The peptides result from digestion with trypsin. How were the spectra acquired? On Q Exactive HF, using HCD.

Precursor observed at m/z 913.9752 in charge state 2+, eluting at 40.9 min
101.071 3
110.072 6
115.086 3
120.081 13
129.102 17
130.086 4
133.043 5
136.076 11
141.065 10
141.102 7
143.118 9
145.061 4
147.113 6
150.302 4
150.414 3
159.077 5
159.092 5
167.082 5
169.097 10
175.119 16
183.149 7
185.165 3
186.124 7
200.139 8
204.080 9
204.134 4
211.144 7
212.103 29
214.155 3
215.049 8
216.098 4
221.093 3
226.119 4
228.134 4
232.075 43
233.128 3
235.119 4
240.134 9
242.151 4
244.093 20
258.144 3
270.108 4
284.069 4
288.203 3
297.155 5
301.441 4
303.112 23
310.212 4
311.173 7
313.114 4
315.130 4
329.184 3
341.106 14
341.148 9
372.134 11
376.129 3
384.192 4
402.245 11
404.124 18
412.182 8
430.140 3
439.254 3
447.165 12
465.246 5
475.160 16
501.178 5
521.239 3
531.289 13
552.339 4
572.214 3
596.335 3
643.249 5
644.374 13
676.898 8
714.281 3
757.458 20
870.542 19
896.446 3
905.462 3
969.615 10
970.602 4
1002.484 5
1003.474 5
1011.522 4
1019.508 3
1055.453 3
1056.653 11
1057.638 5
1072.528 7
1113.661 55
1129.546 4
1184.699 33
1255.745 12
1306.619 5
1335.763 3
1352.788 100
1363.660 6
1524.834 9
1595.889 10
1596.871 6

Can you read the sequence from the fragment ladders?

Given a precursor m/z of 913.9752 and a charge of 2+, the neutral mass equals 1825.936 Da.

Start at 19.018 (water plus a proton) and follow the y series from the C-terminus:
y1 175.119: +156.101 = R
y2 288.203: +113.084 = L/I
y3 402.245: +114.042 = N
y4 531.289: +129.044 = E
y5 644.374: +113.085 = L/I
y6 757.458: +113.084 = L/I
y7 870.542: +113.084 = L/I
y8 969.615: +99.073 = V
y10 1113.661: +144.046 = a mass that would fit G + S
y11 1184.699: +71.038 = A
y12 1255.745: +71.046 = A
y13 1352.788: +97.043 = P
y14 1524.834: +172.046 = D(+57.02)
y15 1595.889: +71.055 = A
Step from the last y ion to MH+: 231.05 = a mass that would fit A + C(+57.02)

b ladder, read from the N-terminal end, beginning with a proton (1.007):
b2 232.075: +231.068 = a mass that would fit A + C(+57.02)
b3 303.112: +71.037 = A
b4 475.160: +172.048 = D(+57.02)
b5 572.214: +97.054 = P
b6 643.249: +71.035 = A
b7 714.281: +71.032 = A

The steps fix {231.068}AD[+57.0215]PAA{144.046}VLLLENLR, where a mass stands for residues that they leave open. Read L as L or I.

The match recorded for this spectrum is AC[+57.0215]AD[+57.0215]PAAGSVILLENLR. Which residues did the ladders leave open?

231.068 Da is AC[+57.0215], whose residues add up to 231.068.
144.046 Da is GS, whose residues add up to 144.053.
Total: 1825.936 Da calculated, 1825.936 Da from the precursor.

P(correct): 90%
Fragment matches: y(1) = 175.119 | y(2) = 288.203 | y(3) = 402.245 | y(4) = 531.289 | y(5) = 644.374 | y(6) = 757.458 | y(7) = 870.542 | y(8) = 969.615 | y(10) = 1113.661 | y(11) = 1184.699 | y(12) = 1255.745 | y(13) = 1352.788 | y(13) 2+ = 676.898 | y(14) = 1524.834 | y(15) = 1595.889 | b(2) = 232.075 | b(3) = 303.112 | b(4) = 475.160 | b(5) = 572.214 | b(6) = 643.249 | b(7) = 714.281 | y(13)-NH3 = 1335.763 | a(2) = 204.080 | a(4) = 447.165 | p-NH3 2+ = 905.462 | PA-CO internal = 141.102 | GS internal = 145.061 | PA internal = 169.097 | NL-CO internal = 200.139 | AGS internal = 216.098 | NL internal = 228.134 | PAA internal = 240.134 | AD[+57.0215] internal = 244.093 | D[+57.0215]P internal = 270.108 | PAAG internal = 297.155 | AD[+57.0215]P internal = 341.148 | C[+57.0215]AD[+57.0215] internal = 404.124 | AD[+57.0215]PA internal = 412.182 | C[+57.0215]AD[+57.0215]P internal = 501.178 | Imm-C(cam) = 133.043